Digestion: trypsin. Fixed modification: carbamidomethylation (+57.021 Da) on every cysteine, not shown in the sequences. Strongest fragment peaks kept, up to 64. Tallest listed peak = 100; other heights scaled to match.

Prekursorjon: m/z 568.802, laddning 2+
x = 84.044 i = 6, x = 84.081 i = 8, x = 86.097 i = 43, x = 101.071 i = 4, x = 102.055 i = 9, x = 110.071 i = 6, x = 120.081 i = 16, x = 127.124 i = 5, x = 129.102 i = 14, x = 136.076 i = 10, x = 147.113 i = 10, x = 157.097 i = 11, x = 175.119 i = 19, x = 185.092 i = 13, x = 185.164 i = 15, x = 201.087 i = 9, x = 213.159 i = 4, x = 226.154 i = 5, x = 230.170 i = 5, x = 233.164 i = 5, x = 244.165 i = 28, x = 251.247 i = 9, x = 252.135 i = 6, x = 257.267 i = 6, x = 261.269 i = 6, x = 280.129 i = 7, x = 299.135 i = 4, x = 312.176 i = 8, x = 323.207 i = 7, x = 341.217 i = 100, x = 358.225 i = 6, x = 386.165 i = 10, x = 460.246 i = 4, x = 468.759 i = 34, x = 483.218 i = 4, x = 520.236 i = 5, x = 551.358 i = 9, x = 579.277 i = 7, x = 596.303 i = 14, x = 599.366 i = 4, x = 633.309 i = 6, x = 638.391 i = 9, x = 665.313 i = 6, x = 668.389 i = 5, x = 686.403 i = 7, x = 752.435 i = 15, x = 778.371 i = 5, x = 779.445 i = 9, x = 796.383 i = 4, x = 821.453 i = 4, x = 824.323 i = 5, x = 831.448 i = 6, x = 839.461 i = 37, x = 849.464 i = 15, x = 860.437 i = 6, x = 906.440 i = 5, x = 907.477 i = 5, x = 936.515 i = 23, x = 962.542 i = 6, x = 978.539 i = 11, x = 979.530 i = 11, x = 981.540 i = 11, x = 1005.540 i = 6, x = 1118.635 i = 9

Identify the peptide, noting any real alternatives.
#1 VIQYLEM[Oxidation]PK (0.90)

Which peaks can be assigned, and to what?
341.217 is b3 | 86.097 is imm L/I | 244.165 is y2 | 185.164 is a2 | 129.102 is y1-H2O | 136.076 is imm Y | 147.113 is y1 | 102.055 is imm E | 84.081 is imm K-NH3 | 323.207 is b3-H2O | 84.044 is imm E-H2O | 778.371 is y6-H2O | 226.154 is y2-H2O | 906.440 is y7-H2O | 520.236 is y4 | 213.159 is b2 | 101.071 is imm Q | 796.383 is y6